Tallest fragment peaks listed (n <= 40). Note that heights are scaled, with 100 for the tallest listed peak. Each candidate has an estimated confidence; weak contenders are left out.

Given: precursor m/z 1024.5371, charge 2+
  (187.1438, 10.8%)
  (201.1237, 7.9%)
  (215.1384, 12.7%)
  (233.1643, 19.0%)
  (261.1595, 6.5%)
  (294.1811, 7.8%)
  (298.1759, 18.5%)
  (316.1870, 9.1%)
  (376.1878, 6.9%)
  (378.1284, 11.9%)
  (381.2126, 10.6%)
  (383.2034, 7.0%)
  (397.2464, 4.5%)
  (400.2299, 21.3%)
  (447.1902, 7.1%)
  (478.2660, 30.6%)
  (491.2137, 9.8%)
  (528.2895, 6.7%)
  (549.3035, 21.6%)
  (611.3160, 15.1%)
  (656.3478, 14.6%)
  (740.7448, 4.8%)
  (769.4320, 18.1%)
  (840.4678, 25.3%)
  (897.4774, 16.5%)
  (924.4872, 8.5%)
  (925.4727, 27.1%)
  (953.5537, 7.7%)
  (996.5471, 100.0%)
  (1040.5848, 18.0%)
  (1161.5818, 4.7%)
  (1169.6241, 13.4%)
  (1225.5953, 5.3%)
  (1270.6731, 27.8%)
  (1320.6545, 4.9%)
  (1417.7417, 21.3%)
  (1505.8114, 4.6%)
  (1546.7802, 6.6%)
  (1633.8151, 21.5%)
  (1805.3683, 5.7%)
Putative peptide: TLTVSEFTESLAIQQPQR
Confidence: secure, 99%
Close rivals: none close
Mods: none
Precursor error: +0.5 ppm
Explained intensity: 45%
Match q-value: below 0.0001
Protein: Probable potassium transport system protein Kup (kup, Q8KAT2)
Location: 446-463
Organism: Chlorobaculum tepidum
Order taken from the database: T1-L2, P16-R18
Fragment matches: 400.2299 y3 | 528.2895 y4 | 656.3478 y5 | 769.4320 y6 | 840.4678 y7 | 953.5537 y8 | 1040.5848 y9 | 1169.6241 y10 | 1270.6731 y11 | 1417.7417 y12 | 1546.7802 y13 | 1633.8151 y14 | 215.1384 b2 | 316.1870 b3 | 383.2034 y3-NH3 | 298.1759 b3-H2O | 397.2464 b4-H2O | 187.1438 a2 | 201.1237 internal TV

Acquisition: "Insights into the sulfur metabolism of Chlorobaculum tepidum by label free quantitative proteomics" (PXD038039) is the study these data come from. Organism(s): Chlorobaculum tepidum TLS. Sample details: material: whole cell lysate; time: 20 hours post incubation. The protein sample was treated with trypsin for digestion. Precursors were fragmented using HCD.